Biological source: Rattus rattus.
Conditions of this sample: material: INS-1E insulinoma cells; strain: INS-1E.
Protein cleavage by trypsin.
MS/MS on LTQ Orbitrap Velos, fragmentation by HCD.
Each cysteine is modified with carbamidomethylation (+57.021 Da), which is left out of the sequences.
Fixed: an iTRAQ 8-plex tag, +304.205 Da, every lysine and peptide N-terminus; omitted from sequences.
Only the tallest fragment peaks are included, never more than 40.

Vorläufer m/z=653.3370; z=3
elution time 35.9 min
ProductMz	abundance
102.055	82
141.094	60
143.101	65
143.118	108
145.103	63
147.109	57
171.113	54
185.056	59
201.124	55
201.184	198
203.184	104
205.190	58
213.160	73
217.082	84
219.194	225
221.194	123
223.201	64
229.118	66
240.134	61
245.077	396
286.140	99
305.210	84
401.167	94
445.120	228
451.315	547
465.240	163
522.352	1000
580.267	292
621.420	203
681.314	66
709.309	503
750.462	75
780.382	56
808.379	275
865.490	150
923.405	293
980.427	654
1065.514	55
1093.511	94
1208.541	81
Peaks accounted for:
| m/z | ion |
|---|---|
| 451.315 | y1+ +K |
| 522.352 | y2+ +A |
| 621.420 | y3+ +V |
| 750.462 | y4+ +E |
| 865.490 | y5+ +D |
| 465.240 | b1+ +C |
| 580.267 | b2+ +D |
| 709.309 | b3+ +E |
| 808.379 | b4+ +V |
| 923.405 | b5+ +D |
| 980.427 | b6+ +G |
| 1093.511 | b7+ +I |
| 1208.541 | b8+ +D |
| 681.314 | a3+ |
| 780.382 | a4+ |
| 1065.514 | a7+ |
| 143.118 | GI-CO internal |
| 171.113 | GI internal |
| 201.124 | EV-CO internal |
| 217.082 | DE-CO internal |
| 229.118 | EV internal |
| 245.077 | DE internal |
| 286.140 | DGI internal |
| 401.167 | EVDG internal |
| 102.055 | E immonium |
| 305.210 | intact tag |
Candidate: CDEVDGIDEVAK
P(correct): 0.99
Modifications: only the fixed ones; Theoretical neutral mass: 1956.9924 Da; Precursor error: -1.6 ppm; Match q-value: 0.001; Protein: Poly [ADP-ribose] polymerase 1 (Parp1, P27008); Position in protein: 210-221; Neutral mass: 1956.989 Da; Stretches of unproven order: none